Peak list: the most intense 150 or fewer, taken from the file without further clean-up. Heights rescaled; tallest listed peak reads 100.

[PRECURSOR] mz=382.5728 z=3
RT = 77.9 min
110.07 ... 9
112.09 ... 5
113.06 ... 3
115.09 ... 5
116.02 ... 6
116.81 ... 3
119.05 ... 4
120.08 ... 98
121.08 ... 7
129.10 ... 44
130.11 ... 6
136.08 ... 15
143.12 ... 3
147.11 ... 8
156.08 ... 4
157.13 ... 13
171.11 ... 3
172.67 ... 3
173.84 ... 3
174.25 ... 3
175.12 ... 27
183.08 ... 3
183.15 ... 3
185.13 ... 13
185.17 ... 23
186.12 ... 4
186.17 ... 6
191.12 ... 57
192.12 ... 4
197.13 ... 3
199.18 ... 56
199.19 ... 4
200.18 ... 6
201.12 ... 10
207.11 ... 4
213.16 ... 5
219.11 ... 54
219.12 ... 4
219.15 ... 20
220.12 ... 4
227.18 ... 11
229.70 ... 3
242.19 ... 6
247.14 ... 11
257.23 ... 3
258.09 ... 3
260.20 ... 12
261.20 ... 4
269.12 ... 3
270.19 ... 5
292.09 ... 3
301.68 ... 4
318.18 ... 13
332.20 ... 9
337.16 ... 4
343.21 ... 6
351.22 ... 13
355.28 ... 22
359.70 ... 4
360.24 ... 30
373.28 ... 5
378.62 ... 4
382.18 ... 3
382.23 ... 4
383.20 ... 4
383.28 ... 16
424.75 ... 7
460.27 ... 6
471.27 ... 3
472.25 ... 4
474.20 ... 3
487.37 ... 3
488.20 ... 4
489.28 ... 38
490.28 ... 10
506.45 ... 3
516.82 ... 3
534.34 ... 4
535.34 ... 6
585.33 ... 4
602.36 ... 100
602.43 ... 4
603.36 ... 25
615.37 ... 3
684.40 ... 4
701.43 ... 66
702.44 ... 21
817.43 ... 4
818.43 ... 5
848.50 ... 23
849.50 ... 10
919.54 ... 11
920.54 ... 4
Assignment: IIAFVLEGKR
Match confidence: almost certain, 99%
Modified residues: none | Chemical formula: C54H92N14O13 | Precursor error: -0.2 ppm | Explained intensity: 74% | Cleavages seen: 8 of 9 | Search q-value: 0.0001 | Precursor neutral mass: 1144.697 Da
Labelled peaks:
602.36	y(5)
120.08	immonium F
701.43	y(6)
191.12	internal-AF-CO
199.18	a(2)
219.11	internal-AF
489.28	y(4)
360.24	y(3)
175.12	y(1)
603.36	y(5)+i
848.50	y(7)
185.17	internal-VL-CO
702.44	y(6)+i
219.15	internal-FV-CO
318.18	internal-AFV
351.22	y(6)²⁺
185.13	internal-IA
157.13	internal-IA-CO
247.14	internal-FV
227.18	b(2)
919.54	y(8)
849.50	y(7)+i
490.28	y(4)+i
332.20	internal-IAF
424.75	y(7)²⁺
121.08	immonium F+i
343.21	y(3)-NH3
200.18	a(2)+i
186.17	internal-VL-CO+i
460.27	y(8)²⁺
112.09	immonium R-NH3
213.16	internal-VL
585.33	y(5)-NH3
192.12	internal-AF-CO+i
684.40	y(6)-NH3
920.54	y(8)+i
301.68	y(5)²⁺
186.12	internal-GK
220.12	internal-AF+i
472.25	y(4)-NH3
516.82	y(9)²⁺
471.27	y(4)-H2O

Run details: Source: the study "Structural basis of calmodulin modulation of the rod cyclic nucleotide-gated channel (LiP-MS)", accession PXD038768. This one is from Bos taurus. Sample conditions: material: rod outer segment membranes. For digestion, trypsin was used. The instrument was Orbitrap Exploris 480, and the fragmentation method was HCD.